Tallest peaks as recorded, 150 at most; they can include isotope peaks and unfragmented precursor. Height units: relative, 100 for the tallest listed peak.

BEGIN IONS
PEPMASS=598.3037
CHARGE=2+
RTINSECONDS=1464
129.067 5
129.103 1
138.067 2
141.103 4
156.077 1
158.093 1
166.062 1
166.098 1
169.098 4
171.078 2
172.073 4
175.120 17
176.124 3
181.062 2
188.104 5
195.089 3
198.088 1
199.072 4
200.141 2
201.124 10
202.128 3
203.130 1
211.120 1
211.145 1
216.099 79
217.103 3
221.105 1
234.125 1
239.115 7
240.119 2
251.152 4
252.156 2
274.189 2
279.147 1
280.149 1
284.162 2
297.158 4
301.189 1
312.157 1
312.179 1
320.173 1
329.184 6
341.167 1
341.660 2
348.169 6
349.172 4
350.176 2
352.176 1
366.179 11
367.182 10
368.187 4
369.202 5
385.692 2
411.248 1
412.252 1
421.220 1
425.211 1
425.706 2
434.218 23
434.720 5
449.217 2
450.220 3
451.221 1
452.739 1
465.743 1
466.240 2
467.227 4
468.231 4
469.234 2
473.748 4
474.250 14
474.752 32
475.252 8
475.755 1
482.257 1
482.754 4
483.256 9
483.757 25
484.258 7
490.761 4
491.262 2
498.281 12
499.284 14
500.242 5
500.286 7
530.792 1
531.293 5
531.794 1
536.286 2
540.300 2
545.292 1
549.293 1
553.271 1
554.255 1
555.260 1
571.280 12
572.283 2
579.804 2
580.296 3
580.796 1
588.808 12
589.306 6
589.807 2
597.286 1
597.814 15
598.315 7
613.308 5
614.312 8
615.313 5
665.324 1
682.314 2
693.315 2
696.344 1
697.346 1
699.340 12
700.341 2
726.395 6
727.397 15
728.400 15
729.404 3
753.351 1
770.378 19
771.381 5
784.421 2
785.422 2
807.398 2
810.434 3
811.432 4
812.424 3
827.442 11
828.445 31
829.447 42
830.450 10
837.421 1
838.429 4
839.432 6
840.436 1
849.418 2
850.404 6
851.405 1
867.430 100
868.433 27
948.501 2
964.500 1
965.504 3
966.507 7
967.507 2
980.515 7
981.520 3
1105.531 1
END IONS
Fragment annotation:
867.430,y8
216.099,b2
868.433,y8 M+1
434.218,y8(2+)
770.378,y7
175.120,y1
571.280,y5
699.340,y6
980.515,y9
850.404,y8-NH3
329.184,b3
434.720,y8(2+) M+1
188.104,a2
771.381,y7 M+1
500.242,y4
369.202,y3
490.761,y9(2+)
169.098,internal PA
199.072,b2-NH3
297.158,internal PAQ
141.103,internal PA-CO
981.520,y9 M+1
217.103,b2 M+1
176.124,y1 M+1
195.089,internal GH
700.341,y6 M+1
341.660,y6-NH3(2+)
385.692,y7(2+)
682.314,y6-NH3
425.706,y8-NH3(2+)
572.283,y5 M+1
491.262,y9(2+) M+1
851.405,y8-NH3 M+1
753.351,y7-NH3
198.088,b2-H2O
312.179,y2
301.189,a3
554.255,y5-NH3
312.157,b3-NH3
211.145,internal LP
158.093,y1-NH3
352.176,y3-NH3
Candidate peptides:
1. TNLPAQAMGHR (confident, 99%)
Monoisotopic mass: 1194.5928 Da
Error: +0.1 ppm
Backbone bonds with an ion: 9 of 10
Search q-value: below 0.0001
Protein match: Large ribosomal subunit protein eL33 (LOC113493012, A0A7E5VE68)
Position in protein: 139-149
Measured neutral mass: 1194.593 Da
Residues whose order the peaks leave open: T1-N2

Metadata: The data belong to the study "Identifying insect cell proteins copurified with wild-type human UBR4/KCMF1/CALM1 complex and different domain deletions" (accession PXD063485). Organism: Trichoplusia ni. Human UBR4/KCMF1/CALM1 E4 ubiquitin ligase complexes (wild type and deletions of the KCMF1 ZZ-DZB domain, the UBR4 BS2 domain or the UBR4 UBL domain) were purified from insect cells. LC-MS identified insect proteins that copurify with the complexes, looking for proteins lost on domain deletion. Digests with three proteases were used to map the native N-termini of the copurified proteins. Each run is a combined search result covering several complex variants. Sample conditions: strain: High Five cells; material: purified recombinant human UBR4/KCMF1/CALM1 complex with copurified insect proteins; extract: HisTrap affinity and size-exclusion purification. Protease used: trypsin. Recorded with HCD fragmentation (instrument: Orbitrap Exploris 480).